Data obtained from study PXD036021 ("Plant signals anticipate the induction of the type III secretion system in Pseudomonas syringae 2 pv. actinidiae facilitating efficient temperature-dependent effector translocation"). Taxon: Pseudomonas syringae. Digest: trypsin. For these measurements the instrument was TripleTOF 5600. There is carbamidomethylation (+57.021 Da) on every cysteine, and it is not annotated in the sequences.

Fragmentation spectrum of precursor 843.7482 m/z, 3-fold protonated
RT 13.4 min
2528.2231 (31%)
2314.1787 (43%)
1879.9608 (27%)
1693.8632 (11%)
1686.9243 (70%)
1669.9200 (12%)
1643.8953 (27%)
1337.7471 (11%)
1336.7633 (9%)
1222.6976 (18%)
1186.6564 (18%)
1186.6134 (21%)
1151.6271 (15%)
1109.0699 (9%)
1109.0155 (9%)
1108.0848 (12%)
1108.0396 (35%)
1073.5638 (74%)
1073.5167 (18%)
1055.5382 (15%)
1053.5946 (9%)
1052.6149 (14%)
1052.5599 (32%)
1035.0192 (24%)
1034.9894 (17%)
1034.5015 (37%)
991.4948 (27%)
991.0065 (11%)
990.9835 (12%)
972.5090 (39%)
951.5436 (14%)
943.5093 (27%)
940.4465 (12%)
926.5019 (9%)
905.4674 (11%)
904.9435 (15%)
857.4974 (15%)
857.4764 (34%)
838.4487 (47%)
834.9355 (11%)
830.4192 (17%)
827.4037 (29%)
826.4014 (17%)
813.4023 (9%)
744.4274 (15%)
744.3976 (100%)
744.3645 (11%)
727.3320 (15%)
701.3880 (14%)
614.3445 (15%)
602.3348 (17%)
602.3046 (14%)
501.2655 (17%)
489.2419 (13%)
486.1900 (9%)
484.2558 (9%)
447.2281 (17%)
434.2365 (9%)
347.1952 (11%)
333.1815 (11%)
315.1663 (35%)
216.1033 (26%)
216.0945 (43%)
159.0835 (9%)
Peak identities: 216.0945 (b2); 315.1663 (b3); 489.2419 (y4); 602.3348 (y5); 701.3880 (y6); 838.4487 (y7); 904.9435 (y16^2); 951.5436 (y8); 990.9835 (y18^2); 1034.5015 (y19^2); 1108.0396 (y20^2); 1222.6976 (y11); 1693.8632 (y15); 1879.9608 (y17); 2314.1787 (y21)
Ranked matches:
  SQVFSTADDNQNAVTIHVLQGER	confident, 99%
Modifications: none; Molecular formula: C106H169N33O39; Error: -1.1 ppm; Intensity explained: 27%; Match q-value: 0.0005; From protein: Chaperone protein DnaK (dnaK, Q4ZNP7); Species: Pseudomonas syringae; Observed mass: 2528.223 Da; Order not shown by the fragments: S1-Q2, D9-N12, A13-T15, Q20-R23